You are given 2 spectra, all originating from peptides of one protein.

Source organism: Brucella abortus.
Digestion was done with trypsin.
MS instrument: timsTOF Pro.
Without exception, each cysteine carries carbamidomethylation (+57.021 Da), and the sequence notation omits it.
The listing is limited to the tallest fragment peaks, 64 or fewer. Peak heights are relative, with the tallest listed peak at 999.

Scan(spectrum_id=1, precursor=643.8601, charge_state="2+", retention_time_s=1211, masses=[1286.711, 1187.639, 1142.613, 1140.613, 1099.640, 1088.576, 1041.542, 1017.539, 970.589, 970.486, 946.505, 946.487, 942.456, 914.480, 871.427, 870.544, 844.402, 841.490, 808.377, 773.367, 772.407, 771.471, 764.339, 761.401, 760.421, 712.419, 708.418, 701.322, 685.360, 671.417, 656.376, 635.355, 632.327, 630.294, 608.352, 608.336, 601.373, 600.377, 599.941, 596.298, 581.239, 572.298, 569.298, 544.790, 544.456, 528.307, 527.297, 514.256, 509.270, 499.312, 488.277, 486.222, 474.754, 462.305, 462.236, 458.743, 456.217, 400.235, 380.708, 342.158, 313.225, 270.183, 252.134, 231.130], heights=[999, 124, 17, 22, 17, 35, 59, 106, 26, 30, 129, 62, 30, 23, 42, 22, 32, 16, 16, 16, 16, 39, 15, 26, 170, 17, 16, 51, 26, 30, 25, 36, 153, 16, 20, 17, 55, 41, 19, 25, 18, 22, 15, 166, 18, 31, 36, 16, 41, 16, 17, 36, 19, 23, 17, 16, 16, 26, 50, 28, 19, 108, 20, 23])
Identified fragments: 632.327 y6, 760.421 y7 +K, 380.708 y7²⁺, 946.505 y8 +W, 1017.539 y9 +A, 509.270 y9²⁺, 1088.576 y10 +A, 544.790 y10²⁺, 1187.639 y11 +V, 270.183 b3 +VVA, 527.297 b5 +AW, 712.419 b7 +KG, 970.486 b9 +EE, 1041.542 b10 +A, 1140.613 b11 +V, 635.355 parent-NH3²⁺, 1286.711 parent
Candidate peptides:
1. VVAAWKGEEAVK - 99%

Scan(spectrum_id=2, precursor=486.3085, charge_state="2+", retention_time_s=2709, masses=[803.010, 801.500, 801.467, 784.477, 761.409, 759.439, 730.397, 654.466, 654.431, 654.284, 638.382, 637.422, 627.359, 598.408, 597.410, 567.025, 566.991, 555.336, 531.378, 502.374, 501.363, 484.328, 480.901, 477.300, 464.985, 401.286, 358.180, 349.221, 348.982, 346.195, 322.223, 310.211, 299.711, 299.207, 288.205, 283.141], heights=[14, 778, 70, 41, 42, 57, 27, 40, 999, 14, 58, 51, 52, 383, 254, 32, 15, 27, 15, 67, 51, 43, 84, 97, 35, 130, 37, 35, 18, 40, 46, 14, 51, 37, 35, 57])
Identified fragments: 288.205 y2 +LR, 401.286 y3 +L, 597.410 y5 +PV, 299.207 y5²⁺, 654.431 y6 +G, 801.500 y7 +F, 784.477 y7-NH3, 477.300 parent-H2O²⁺, 310.211 internal PVL
Candidate peptides:
1. GIFGPVLLR - 99%

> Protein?
Parvulin-like PPIase (BruAb1_1145, Q57D00).

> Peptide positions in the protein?
GIFGPVLLR (343-351), VVAAWKGEEAVK (483-494).

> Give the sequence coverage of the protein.
21 of 628 residues; coverage 3%.